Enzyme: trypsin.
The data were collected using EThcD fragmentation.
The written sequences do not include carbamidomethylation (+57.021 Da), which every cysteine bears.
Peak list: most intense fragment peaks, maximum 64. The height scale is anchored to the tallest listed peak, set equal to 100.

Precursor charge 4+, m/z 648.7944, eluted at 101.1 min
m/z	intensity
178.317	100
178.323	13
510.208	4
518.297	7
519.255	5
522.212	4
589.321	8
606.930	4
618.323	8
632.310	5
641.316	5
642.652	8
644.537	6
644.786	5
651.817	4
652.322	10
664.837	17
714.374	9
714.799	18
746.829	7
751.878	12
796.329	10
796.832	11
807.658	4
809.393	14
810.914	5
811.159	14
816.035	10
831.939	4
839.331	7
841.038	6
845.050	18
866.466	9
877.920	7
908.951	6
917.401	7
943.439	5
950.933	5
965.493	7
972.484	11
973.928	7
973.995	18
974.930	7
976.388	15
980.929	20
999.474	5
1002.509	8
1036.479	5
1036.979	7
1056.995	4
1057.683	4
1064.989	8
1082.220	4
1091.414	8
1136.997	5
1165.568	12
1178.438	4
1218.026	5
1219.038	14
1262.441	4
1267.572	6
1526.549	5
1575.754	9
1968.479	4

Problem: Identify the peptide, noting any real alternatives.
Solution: WNM(+15.99)GWMHDSLHYIQQDPVYR [99%]

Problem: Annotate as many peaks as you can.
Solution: c4 522.212 | precursor-17(4+) 644.537 | precursor-17(4+)+i 644.786 | z10(2+) 651.817 | c11(2+) 714.799 | z12(2+) 751.878 | c12(2+) 796.329 | c12(2+)+i 796.832 | z13(2+) 809.393 | c6 839.331 | z14(2+) 877.920 | z15(2+) 943.439 | c7 976.388 | c15(2+) 980.929 | z8 1002.509 | z16(2+) 1036.479 | z16(2+)+i 1036.979 | z17(2+) 1064.989 | c8 1091.414 | z9 1165.568 | c9 1178.438 | c19(2+) 1218.026

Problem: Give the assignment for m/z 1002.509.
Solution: Ion z8 is the peak at m/z 1002.509: the last 8 residues (IQQDPVYR), charge 1+.

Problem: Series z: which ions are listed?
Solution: z8, z9, z10, z12, z13, z14, z15, z16 and z17.

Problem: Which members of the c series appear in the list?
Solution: c4, c6, c7, c8, c9, c11, c12, c15 and c19.